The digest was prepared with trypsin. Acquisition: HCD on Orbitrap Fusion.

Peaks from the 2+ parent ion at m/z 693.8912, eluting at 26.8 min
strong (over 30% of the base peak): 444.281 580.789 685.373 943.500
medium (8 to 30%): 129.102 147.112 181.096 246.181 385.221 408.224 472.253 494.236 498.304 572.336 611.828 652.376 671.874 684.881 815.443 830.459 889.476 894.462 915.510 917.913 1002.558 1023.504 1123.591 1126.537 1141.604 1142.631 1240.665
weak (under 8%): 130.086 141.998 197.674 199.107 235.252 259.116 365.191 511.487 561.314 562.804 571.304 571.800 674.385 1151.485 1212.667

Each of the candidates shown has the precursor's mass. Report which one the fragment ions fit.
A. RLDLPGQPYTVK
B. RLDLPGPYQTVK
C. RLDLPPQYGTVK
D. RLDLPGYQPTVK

The answer is RLDLPGYQPTVK, option D.

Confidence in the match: 0.99
Annotated peaks:
129.102 → y1-H2O
130.086 → y1-NH3
147.112 → y1
181.096 → internal PT-H2O
199.107 → internal PT
246.181 → y2
385.221 → b3
408.224 → b7++
444.281 → y4
472.253 → b8++
498.304 → b4
571.304 → b10++
571.800 → b10++ isotope
572.336 → y5
611.828 → b11-H2O++
652.376 → b6
684.881 → precursor-H2O++
685.373 → precursor-NH3++
815.443 → b7
889.476 → y8
915.510 → a8
943.500 → b8
1002.558 → y9
1123.591 → b10-H2O
1141.604 → b10
1212.667 → y11-H2O
1240.665 → b11
Likely co-fragmented peptide: AGVHEGYLDALSR (2+, m/z 694.35): b4 365.191, b5 494.236, y6 674.385, y8 894.462, y9 1023.504